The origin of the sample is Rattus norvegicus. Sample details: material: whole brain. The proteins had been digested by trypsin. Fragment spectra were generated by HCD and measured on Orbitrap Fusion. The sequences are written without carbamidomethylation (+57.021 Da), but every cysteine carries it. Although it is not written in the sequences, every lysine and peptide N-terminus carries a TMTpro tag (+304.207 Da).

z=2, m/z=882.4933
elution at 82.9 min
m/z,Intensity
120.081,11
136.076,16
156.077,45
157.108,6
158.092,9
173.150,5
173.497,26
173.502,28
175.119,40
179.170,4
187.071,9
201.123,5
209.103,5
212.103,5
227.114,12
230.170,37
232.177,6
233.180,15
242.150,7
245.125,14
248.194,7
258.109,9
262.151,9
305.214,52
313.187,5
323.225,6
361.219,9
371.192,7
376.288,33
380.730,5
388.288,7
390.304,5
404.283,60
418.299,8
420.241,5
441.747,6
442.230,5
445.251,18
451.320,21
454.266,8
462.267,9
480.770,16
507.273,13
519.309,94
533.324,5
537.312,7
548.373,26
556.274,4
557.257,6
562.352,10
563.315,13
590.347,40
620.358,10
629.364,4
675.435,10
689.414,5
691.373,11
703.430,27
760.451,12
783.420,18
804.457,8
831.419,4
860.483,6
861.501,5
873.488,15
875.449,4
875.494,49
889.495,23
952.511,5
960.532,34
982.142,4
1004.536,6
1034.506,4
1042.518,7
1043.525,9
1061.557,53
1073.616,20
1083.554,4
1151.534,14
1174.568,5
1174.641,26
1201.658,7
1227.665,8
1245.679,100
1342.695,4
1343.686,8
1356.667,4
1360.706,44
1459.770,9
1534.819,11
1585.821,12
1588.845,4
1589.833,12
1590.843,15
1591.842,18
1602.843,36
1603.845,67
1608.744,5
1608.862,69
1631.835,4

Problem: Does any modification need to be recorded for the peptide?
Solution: No, there is none to report.

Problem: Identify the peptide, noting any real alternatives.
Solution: VDALGEALQTTVSR [99%]

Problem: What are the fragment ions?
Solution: 157.108 is y1-H2O, 158.092 is y1-NH3, 175.119 is y1, 187.071 is internal DA, 201.123 is internal TV, 242.150 is internal LQ, 245.125 is y2-NH3, 258.109 is internal GEA, 262.151 is y2, 305.214 is intact tag, 313.187 is internal ALQ, 361.219 is y3, 371.192 is internal ALGE, 376.288 is a1, 404.283 is b1, 442.230 is internal EALQ, 462.267 is y4, 519.309 is b2, 562.352 is a3, 563.315 is y5, 590.347 is b3, 675.435 is a4, 691.373 is y6, 703.430 is b4, 760.451 is b5, 804.457 is y7, 861.501 is a6, 873.488 is precursor-H2O++, 875.494 is y8, 889.495 is b6, 960.532 is b7, 1004.536 is y9, 1061.557 is y10, 1073.616 is b8, 1174.641 is y11, 1227.665 is y12-H2O, 1245.679 is y12, 1342.695 is y13-H2O, 1343.686 is y13-NH3, 1360.706 is y13

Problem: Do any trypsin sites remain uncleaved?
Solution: Count: 0.

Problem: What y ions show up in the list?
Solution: y1, y2, y3, y4, y5, y6, y7, y8, y9, y10, y11, y12 and y13.

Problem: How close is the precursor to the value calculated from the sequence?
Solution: Calculation gives m/z 882.4948, hence an error of -1.7 ppm.